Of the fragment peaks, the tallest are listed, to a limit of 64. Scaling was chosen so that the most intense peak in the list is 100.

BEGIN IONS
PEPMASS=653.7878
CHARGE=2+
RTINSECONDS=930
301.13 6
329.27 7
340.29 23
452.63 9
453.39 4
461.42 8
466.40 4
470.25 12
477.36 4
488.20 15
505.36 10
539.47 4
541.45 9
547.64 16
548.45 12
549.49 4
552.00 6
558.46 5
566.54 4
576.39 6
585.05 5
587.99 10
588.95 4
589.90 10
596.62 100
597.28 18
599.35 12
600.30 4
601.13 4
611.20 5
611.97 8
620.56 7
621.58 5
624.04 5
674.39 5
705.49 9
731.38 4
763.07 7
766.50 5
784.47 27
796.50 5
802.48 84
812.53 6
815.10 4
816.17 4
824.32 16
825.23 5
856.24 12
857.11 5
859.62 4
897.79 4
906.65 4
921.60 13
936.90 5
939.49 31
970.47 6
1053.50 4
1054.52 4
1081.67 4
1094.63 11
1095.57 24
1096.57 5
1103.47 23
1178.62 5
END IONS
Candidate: [Carbamidomethyl]-FYHPEKEDGK
Confidence in the match: 70%
Interpreted peaks:
y3-H2O	301.13
a2	340.29
y8-H2O++	461.42
y8++	470.25
a3	477.36
b3	505.36
y9++	552.00
y5-H2O	558.46
y5	576.39
y6	705.49
b5	731.38
y7-H2O	784.47
y7	802.48
b6	859.62
y8-H2O	921.60
y8	939.49
b7-H2O	970.47
b8	1103.47

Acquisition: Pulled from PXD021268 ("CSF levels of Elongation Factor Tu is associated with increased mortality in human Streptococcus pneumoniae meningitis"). This one is from Homo sapiens. Experimental condition: material: cerebrospinal fluid; clinical group: pneumococcal meningitis; time: hospital admission, before antibiotics. Proteins were proteolysed with trypsin. For these measurements the instrument was LTQ Orbitrap and fragmentation was done by CID. MS2 resolution: low (0.5 m/z tolerance).